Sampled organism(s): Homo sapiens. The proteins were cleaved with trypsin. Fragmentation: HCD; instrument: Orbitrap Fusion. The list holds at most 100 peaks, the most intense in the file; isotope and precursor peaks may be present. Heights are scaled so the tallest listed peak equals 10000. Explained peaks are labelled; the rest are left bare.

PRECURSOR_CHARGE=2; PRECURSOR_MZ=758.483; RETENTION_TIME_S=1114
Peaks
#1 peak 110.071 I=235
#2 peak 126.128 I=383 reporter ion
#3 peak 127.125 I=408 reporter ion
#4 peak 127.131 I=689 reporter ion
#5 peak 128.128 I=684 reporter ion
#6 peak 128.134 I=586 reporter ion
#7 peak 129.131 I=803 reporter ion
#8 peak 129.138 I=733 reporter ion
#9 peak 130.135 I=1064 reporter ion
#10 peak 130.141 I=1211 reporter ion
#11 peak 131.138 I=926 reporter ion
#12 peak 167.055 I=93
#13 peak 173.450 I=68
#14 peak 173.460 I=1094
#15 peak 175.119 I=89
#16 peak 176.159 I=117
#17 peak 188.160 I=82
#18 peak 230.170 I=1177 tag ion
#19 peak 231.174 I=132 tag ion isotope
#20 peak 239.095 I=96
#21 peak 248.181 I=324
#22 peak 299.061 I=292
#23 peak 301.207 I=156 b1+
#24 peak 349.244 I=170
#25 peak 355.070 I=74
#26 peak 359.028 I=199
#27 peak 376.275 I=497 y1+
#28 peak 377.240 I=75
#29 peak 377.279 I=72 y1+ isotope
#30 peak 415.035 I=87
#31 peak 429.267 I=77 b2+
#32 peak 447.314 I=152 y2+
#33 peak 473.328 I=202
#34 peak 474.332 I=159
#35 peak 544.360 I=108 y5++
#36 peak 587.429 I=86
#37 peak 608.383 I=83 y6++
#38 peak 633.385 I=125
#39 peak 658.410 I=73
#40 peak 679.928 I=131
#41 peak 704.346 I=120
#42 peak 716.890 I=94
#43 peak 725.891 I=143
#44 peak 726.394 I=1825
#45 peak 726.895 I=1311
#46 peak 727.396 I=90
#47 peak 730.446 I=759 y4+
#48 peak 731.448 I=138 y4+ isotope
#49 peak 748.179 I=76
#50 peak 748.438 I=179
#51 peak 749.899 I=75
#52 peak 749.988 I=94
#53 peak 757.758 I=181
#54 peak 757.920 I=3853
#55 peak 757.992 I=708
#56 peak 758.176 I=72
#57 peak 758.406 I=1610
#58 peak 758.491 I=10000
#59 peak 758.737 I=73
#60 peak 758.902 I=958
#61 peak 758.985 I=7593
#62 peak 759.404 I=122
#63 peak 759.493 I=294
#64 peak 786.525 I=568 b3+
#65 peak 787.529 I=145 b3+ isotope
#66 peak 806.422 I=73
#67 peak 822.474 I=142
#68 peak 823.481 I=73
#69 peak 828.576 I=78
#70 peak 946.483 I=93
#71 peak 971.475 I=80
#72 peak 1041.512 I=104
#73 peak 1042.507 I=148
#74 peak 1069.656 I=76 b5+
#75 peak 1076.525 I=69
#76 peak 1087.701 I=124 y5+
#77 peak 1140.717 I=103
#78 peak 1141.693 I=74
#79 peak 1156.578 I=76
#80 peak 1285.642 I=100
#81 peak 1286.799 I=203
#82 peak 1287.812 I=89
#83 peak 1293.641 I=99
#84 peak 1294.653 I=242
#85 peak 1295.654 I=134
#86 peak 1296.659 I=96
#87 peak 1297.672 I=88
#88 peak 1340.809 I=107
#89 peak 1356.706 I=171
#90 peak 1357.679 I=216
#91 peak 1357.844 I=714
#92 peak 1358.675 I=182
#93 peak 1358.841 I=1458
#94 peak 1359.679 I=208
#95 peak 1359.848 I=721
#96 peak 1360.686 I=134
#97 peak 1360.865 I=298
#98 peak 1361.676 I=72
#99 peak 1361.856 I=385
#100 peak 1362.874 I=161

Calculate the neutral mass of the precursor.
1514.951 Da [(m/z − 1.00728) × 2].

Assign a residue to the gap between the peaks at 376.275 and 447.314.
It works out to 71.039, which fits alanine (A) (residue mass 71.037).

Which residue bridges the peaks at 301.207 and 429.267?
For a gap of 128.060, the match is glutamine (Q), with residue mass 128.059.

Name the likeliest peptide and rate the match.
[TMT6plex]-AQK[TMT6plex]PWAK[TMT6plex] (confidence 0.99)

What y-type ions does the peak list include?
y1, y2, y4, y5 and y6.

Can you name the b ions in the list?
b1, b2, b3 and b5.

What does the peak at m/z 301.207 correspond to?
m/z 301.207 is b1+: the first residue (A), charge 1+.

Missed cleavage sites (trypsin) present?
There are none.